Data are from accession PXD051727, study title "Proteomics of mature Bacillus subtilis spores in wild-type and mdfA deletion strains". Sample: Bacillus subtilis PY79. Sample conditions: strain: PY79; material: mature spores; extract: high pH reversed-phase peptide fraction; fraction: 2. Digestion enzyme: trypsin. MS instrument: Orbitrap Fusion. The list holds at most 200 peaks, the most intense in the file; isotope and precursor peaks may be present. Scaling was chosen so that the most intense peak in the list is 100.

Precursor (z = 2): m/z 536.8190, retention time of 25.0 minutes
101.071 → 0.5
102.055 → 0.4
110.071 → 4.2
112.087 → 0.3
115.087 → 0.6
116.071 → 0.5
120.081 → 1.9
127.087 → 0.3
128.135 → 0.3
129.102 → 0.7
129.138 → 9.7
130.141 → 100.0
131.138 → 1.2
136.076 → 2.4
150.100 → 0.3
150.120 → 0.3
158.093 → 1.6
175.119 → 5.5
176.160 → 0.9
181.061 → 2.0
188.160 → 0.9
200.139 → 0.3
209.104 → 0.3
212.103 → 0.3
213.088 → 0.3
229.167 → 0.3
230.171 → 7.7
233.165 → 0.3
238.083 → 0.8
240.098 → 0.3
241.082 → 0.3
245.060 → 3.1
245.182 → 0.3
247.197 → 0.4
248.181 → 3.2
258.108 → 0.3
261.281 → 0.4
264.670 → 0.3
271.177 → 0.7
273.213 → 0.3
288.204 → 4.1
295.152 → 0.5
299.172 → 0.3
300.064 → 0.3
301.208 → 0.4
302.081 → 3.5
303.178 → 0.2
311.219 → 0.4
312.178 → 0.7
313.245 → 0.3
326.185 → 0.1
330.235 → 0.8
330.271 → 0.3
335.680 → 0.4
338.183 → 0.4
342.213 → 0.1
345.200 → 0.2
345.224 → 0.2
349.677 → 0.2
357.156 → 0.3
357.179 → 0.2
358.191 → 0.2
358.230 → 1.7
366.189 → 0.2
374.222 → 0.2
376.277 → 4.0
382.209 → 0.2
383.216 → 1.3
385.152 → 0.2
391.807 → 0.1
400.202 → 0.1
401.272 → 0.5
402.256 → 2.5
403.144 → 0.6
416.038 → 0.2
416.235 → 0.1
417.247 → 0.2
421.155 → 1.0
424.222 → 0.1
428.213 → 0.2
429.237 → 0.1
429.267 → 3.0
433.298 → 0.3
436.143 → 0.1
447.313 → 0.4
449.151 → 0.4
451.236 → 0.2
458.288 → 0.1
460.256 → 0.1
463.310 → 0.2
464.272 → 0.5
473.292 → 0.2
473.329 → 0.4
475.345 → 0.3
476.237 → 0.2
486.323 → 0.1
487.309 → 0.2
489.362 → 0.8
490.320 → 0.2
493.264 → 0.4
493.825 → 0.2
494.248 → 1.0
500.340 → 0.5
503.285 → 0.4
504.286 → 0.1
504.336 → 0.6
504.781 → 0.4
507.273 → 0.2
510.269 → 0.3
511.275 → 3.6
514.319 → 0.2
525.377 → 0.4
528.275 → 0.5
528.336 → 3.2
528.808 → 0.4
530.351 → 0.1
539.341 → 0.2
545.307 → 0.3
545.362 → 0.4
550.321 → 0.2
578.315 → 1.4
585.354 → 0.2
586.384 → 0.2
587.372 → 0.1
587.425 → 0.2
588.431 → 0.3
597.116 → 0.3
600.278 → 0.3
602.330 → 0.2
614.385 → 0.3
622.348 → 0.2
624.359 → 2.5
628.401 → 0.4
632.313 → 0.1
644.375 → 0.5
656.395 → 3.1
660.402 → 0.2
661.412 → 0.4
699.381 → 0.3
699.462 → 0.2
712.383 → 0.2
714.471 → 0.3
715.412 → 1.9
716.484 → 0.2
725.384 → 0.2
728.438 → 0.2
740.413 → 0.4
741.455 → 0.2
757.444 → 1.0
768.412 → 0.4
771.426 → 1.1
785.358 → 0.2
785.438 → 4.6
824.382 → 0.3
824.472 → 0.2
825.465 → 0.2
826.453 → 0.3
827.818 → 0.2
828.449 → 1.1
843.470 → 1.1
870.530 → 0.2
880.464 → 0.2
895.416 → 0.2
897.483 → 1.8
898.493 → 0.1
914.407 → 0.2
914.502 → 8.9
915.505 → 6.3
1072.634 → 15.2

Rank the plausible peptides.
1) [TMT6plex]-QAVQELR, 99%

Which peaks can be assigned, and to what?
175.119 y1+, 288.204 y2+, 417.247 y3+, 545.307 y4+, 644.375 y5+, 715.412 y6+, 358.230 b1+, 429.267 b2+, 528.336 b3+, 656.395 b4+, 785.438 b5+, 158.093 y1-NH3+, 271.177 y2-NH3+, 528.275 y4-NH3+, 768.412 b5-NH3+, 330.235 a1+, 401.272 a2+, 500.340 a3+, 628.401 a4+, 757.444 a5+, 1072.634 prec+, 299.172 internal AVQ, 357.179 internal VQE, 428.213 internal AVQE, 101.071 imm Q, 102.055 imm E, 112.087 imm R-NH3, 230.171 cleaved tag, 128.135 reporter, 129.138 reporter, 130.141 reporter, 131.138 reporter